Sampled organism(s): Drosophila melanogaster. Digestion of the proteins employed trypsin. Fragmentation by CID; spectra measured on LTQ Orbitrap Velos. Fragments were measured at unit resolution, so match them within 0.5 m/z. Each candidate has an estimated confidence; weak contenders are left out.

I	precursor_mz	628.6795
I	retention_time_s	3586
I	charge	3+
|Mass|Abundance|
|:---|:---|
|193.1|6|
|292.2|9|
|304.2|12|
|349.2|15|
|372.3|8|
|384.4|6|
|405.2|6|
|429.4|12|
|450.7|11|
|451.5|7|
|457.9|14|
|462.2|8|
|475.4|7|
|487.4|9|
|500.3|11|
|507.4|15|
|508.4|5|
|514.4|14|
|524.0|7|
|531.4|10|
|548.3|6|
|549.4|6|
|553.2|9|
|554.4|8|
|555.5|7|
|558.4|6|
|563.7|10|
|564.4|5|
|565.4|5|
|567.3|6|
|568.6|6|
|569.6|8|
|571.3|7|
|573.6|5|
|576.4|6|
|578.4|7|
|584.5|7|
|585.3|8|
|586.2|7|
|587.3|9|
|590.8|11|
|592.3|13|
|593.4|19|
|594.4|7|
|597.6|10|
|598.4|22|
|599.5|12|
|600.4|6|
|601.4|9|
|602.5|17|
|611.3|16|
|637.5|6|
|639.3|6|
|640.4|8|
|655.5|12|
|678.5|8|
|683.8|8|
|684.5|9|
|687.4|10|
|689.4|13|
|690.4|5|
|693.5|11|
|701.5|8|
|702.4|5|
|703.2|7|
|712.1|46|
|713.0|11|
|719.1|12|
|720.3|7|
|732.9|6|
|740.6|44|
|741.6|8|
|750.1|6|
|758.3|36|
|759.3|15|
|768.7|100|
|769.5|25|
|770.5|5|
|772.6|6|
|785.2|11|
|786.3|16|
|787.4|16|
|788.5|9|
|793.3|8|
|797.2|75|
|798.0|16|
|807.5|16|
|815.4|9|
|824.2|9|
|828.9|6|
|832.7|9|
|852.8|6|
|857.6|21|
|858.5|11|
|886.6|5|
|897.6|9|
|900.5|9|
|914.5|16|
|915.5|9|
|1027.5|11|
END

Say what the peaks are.
- 372.3: y3
- 487.4: y4
- 701.5: y6
- 758.3: y7
- 598.4: y12++
- 655.5: y13++
- 712.1: y14++
- 768.7: y15++
- 832.7: y16++
- 349.2: b2
- 689.4: b5
- 914.5: b8
- 457.9: b8++
- 592.3: b11++
- 585.3: y5-NH3
- 558.4: b4-NH3
- 193.1: a1
- 514.4: y10++ or b9++
- 857.6: y8 or b7
- 759.3: y7 13C
- 915.5: b8 13C

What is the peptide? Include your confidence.
[+57.0215]-YQILNPAGIVGVDDPKK (85%)

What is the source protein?
RH59876p (Mhc-RB, B8A423), residues 723 to 739.